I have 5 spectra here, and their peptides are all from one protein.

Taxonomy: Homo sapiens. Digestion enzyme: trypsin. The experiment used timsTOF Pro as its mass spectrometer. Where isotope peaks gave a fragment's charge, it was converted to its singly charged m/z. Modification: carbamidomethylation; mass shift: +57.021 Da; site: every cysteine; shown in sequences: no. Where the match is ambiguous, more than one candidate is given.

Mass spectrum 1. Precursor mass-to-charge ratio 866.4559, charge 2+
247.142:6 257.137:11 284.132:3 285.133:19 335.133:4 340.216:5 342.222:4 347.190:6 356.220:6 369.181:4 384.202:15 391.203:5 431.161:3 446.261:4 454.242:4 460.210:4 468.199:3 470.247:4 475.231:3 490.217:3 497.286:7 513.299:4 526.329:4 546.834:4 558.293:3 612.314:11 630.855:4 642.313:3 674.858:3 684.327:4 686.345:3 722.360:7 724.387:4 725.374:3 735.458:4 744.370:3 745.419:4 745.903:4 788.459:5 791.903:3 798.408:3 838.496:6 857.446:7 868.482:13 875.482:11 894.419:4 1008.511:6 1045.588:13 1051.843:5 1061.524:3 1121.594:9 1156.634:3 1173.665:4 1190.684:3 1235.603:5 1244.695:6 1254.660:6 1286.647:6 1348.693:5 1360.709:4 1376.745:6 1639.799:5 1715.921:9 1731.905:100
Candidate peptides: {"HFVIN[Deamidated]LIGDFEVAEK": "90%"}
Annotated peaks:
ion	m/z
y3	347.190
y4	446.261
y6	722.360
y8	894.419
y11	1235.603
y12	1348.693
y12^2	674.858
y13^2	724.387
b2	285.133
b3	384.202
b4	497.286
b5	612.314
b7	838.496
b11	1286.647
a2	257.137
p-H2O^2	857.446

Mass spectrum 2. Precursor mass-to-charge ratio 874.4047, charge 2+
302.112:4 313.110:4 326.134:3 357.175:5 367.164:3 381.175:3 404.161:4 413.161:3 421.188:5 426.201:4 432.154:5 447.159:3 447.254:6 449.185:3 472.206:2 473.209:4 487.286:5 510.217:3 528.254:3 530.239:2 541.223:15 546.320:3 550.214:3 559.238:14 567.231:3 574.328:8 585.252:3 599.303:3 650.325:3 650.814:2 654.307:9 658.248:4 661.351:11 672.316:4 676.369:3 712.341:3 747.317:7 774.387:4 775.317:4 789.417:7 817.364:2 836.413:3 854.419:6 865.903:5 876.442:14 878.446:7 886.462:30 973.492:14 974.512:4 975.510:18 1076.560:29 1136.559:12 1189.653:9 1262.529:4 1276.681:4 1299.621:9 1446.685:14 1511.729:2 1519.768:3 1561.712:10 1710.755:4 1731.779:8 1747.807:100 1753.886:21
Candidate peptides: {"WN[Deamidated]FYYSPQSSPDKK": "99%"}
Annotated peaks:
ion	m/z
y4	487.286
y5	574.328
y6	661.351
y7	789.417
y8	886.462
y9	973.492
y10	1136.559
y11	1299.621
y11^2	650.325
y12	1446.685
y13	1561.712
b2	302.112
b3	449.185
b5	775.317
b3-NH3	432.154
a3	421.188
a5	747.317
p-NH3^2	865.903

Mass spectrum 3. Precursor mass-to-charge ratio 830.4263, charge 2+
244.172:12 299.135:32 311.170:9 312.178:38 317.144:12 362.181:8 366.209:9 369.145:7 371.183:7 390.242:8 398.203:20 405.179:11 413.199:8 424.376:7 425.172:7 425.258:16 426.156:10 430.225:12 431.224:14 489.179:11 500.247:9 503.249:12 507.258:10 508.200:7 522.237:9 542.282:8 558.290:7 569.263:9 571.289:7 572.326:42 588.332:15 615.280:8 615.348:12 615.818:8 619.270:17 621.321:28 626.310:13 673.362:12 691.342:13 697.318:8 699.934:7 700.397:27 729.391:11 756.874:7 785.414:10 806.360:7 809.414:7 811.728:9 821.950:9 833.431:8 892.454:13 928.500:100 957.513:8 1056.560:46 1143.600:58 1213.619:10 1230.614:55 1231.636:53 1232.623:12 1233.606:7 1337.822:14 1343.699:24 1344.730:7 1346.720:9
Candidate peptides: {"TSQLSSQVEQFLHR": "99%"}
Annotated peaks:
ion	m/z
y2	312.178
y3	425.258
y4	572.326
y5	700.397
y7	928.500
y8	1056.560
y9	1143.600
y10	1230.614
y10^2	615.818
y11	1343.699
b3	317.144
b4	430.225
y10-NH3	1213.619
b3-H2O	299.135
b4-NH3	413.199
int EQF	405.179

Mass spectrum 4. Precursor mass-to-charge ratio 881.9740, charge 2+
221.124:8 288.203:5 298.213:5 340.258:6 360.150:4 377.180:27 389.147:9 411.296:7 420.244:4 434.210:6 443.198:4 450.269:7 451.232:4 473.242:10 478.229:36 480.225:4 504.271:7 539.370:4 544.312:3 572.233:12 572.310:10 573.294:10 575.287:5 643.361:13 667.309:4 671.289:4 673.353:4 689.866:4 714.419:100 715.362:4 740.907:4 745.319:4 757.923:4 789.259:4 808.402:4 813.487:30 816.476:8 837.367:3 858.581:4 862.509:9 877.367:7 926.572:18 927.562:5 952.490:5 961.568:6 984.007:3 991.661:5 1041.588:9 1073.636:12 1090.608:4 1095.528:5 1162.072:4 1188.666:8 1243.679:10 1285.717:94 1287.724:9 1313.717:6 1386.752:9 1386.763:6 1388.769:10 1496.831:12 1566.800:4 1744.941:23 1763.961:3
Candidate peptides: {"TFQTPDFIVPLTDLR": "99%"}
Annotated peaks:
ion	m/z
y2	288.203
y4	504.271
y6	714.419
y7	813.487
y8	926.572
y9	1073.636
y10	1188.666
y11	1285.717
y11^2	643.361
y12	1386.763
y13^2	757.923
b3	377.180
b4	478.229
b5	575.287
b7	837.367
y13-H2O	1496.831
b3-NH3	360.150
a2	221.124
int PDFI	473.242
int PDFIV	572.310

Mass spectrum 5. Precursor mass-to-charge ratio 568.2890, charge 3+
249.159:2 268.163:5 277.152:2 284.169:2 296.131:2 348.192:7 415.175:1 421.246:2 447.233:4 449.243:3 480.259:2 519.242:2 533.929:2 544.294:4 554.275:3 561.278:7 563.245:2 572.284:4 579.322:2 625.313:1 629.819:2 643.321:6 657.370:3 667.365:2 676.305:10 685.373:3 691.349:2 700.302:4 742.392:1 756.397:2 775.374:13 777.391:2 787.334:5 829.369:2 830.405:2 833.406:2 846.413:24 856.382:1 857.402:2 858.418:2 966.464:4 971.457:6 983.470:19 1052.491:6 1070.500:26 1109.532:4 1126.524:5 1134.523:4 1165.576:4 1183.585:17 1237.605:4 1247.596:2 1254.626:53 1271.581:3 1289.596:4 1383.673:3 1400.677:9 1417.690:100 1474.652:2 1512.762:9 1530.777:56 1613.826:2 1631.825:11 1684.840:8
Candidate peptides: {"ATLYALSHAVN[Deamidated]NYHK": "95%"}
Annotated peaks:
ion	m/z
y2	284.169
y3	447.233
y4	561.278
y5	676.305
y6	775.374
y7	846.413
y8	983.470
y9	1070.500
y10	1183.585
y11	1254.626
y12	1417.690
y13	1530.777
y14	1631.825
b4	449.243
y9-H2O	1052.491
y10-H2O	1165.576
y11-NH3	1237.605
y12-NH3	1400.677
y13-H2O	1512.762
y14-H2O	1613.826
b3-H2O	268.163
a4	421.246
int LY-CO	249.159
int LY	277.152
int LYA	348.192
int NYH	415.175

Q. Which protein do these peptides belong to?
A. Apolipoprotein B-100 (APOB, P04114).